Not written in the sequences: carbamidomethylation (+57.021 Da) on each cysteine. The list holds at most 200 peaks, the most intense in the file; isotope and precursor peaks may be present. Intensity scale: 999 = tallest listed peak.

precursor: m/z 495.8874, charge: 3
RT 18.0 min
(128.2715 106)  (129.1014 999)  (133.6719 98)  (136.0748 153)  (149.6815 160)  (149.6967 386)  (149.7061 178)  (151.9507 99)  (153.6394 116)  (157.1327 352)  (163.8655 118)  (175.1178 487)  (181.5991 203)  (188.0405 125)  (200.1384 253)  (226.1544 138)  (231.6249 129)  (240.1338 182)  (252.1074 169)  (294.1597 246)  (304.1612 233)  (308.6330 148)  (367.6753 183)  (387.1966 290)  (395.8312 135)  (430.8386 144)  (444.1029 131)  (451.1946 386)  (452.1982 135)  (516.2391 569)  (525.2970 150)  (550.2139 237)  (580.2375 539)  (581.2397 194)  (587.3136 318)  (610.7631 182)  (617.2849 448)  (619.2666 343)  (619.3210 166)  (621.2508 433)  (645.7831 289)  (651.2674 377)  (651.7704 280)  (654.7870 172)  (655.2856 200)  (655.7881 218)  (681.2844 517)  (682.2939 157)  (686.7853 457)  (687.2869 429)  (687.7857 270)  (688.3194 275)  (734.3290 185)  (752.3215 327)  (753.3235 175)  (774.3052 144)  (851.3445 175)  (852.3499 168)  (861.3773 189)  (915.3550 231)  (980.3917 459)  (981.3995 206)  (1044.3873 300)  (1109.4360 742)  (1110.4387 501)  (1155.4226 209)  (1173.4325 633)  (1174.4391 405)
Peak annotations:
| m/z | ion |
|---|---|
| 175.1178 | y1 |
| 304.1612 | y2 |
| 451.1946 | y3 |
| 580.2375 | y4 |
| 681.2844 | y5 |
| 752.3215 | y6 |
| 915.3550 | y7 |
| 1044.3873 | y8 |
| 1173.4325 | y9 |
| 651.2674 | y10(2+) |
| 686.7853 | y11(2+) |
| 734.3290 | b6 |
| 367.6753 | b6(2+) |
| 387.1966 | y3-64 |
| 516.2391 | y4-64 |
| 617.2849 | y5-64 |
| 688.3194 | y6-64 |
| 980.3917 | y8-64 |
| 1109.4360 | y9-64 |
| 1155.4226 | y9-18 |
| 619.2666 | y10-64(2+) |
| 654.7870 | y11-64(2+) |
| 157.1327 | a2 |
| 550.2139 | int. KEEM(+31.99) |
| 452.1982 | y3 isotope |
| 581.2397 | y4 isotope |
| 651.7704 | y10(2+) isotope |
| 655.2856 | y11-64(2+) isotope |
| 655.7881 | y11-64(2+) 2nd isotope |
| 682.2939 | y5 isotope |
| 687.2869 | y11(2+) isotope |
| 687.7857 | y11(2+) 2nd isotope |
| 753.3235 | y6 isotope |
| 981.3995 | y8-64 isotope |
| 1110.4387 | y9-64 isotope |
| 1174.4391 | y9 isotope |
Hits: {"IAKEEM(+31.99)ATEM(+15.99)ER": "high"}
Modifications: dioxidation on M6 and oxidation on M10 | Matched intensity: 65% | Measured neutral mass: 1484.640 Da

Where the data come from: Proteins were cut into peptides with trypsin. Spectra from Orbitrap Fusion Lumos, fragmentation method HCD.